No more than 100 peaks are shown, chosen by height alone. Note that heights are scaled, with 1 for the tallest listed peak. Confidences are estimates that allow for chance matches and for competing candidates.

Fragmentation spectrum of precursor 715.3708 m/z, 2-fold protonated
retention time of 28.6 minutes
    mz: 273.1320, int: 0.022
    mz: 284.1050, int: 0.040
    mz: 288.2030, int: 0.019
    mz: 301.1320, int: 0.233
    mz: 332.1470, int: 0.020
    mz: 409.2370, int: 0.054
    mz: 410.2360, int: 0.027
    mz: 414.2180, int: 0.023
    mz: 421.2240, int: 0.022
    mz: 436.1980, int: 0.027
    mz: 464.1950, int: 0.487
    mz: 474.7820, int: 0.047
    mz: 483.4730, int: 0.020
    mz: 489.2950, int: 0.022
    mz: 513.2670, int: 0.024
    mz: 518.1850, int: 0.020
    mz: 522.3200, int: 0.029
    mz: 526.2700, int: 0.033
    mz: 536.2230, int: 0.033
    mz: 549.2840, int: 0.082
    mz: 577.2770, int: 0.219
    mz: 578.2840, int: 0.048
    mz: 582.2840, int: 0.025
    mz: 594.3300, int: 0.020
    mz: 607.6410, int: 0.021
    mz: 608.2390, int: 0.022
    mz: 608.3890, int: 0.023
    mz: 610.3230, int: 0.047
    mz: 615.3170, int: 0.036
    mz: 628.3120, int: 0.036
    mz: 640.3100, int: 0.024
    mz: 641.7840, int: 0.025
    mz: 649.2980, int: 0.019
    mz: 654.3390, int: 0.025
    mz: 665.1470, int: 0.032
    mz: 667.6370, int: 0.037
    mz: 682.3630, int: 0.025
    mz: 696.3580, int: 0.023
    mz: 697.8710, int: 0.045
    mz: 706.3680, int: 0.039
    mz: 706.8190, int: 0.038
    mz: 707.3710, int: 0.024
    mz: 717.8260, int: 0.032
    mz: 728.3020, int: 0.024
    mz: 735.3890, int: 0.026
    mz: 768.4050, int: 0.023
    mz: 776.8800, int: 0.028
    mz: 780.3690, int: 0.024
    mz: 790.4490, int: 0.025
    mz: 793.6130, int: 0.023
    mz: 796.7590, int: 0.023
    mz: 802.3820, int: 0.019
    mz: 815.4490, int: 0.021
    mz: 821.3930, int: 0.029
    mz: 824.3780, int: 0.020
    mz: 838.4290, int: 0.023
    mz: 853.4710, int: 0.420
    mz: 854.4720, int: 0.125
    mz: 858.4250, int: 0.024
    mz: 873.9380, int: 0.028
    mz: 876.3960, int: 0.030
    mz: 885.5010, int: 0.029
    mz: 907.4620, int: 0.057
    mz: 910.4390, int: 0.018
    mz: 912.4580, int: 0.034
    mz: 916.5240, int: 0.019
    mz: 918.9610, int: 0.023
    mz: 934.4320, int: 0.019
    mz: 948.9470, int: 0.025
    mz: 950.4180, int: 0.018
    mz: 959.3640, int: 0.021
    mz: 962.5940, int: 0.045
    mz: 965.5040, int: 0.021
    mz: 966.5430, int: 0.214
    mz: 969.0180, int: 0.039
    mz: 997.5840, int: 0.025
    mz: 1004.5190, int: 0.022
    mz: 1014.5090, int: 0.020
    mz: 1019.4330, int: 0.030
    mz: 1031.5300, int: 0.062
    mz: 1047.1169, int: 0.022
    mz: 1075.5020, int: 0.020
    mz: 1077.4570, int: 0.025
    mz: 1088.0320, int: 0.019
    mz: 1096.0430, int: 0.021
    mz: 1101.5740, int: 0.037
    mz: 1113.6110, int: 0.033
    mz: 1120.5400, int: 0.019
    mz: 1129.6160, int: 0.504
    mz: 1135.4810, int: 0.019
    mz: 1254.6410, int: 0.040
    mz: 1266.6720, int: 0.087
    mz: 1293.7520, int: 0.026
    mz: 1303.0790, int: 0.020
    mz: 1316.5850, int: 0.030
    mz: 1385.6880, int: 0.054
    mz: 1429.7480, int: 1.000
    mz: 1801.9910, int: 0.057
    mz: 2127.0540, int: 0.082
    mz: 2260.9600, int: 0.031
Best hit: YHYLPFSLPHR
Reliability: 0.99
PTMs: none
Chemical formula: C70H96N18O15
Error: -2.2 ppm
Backbone bonds with an ion: 8 of 10
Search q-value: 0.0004
From protein: Clusterin (CLU, P10909)
Species: Homo sapiens
Neutral mass: 1428.727 Da
Specificity: one end was not made by the enzyme
Ion assignments: 1129.6160 y9 | 464.1950 b3 | 853.4710 y7 | 301.1320 b2 | 577.2770 b4 | 966.5430 y8 | 854.4720 y7 iso1 | 1266.6720 y10 | 549.2840 a4 | 409.2370 y3 | 578.2840 b4 iso1 | 474.7820 y8-H2O++ | 706.3680 p-H2O++ | 628.3120 b10++ | 522.3200 y4 | 821.3930 b6 | 436.1980 a3 | 273.1320 a2

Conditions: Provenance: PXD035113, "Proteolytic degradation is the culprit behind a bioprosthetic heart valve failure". The sample was obtained from Homo sapiens. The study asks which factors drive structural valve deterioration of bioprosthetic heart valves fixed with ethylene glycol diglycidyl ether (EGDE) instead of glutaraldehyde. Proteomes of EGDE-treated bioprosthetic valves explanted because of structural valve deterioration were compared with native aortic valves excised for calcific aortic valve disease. Protease used: trypsin. Instrument of acquisition: maXis.